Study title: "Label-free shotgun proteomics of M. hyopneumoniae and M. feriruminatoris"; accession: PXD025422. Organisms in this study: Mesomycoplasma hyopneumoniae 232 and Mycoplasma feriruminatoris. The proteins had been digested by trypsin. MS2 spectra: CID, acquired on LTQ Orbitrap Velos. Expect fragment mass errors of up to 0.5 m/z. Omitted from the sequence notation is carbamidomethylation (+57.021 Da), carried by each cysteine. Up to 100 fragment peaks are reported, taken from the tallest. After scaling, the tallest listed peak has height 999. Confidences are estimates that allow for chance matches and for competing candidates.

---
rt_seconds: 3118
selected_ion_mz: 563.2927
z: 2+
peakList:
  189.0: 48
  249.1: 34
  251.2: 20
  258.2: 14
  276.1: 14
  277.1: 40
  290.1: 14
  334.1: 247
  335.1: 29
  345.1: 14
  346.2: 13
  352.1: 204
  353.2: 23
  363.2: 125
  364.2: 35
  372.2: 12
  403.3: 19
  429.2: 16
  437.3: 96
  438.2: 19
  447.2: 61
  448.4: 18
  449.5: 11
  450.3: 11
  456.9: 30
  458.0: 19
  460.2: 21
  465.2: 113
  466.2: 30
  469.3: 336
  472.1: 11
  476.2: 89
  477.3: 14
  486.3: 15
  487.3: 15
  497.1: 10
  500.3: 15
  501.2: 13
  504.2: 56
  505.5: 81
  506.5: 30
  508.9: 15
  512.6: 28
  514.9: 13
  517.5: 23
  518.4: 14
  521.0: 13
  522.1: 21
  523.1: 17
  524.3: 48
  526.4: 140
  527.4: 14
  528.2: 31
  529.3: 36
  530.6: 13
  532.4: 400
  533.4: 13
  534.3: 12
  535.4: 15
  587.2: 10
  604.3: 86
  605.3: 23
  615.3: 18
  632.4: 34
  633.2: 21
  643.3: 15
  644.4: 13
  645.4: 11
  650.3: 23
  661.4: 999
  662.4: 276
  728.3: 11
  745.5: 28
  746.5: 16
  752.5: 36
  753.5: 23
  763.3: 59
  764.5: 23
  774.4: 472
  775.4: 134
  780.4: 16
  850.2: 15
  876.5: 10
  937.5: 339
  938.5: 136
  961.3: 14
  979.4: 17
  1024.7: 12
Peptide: TSYLGQISEK (confidence 99%)
Mods: none
Elemental formula: C49H80N12O18
Mass error: -0.4 ppm
Matched intensity: 72%
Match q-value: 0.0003
Protein match: Xaa-pro aminopeptidase (pepP, Q5ZZM7)
Residues: 222-231
Assigned peaks: 363.2 = y3 | 476.2 = y4 | 604.3 = y5 | 661.4 = y6 | 774.4 = y7 | 937.5 = y8 | 469.3 = y8^2 | 189.0 = b2 | 352.1 = b3 | 465.2 = b4 | 522.1 = b5 | 650.3 = b6 | 763.3 = b7 | 334.1 = b3-H2O | 447.2 = b4-H2O | 504.2 = b5-H2O | 632.4 = b6-H2O | 745.5 = b7-H2O | 437.3 = a4 | 353.2 = b3 iso1 | 364.2 = y3 iso1 | 448.4 = b4-H2O iso1 | 466.2 = b4 iso1 | 477.3 = y4 iso1 | 605.3 = y5 iso1 | 662.4 = y6 iso1 | 746.5 = b7-H2O iso1 | 775.4 = y7 iso1 | 938.5 = y8 iso1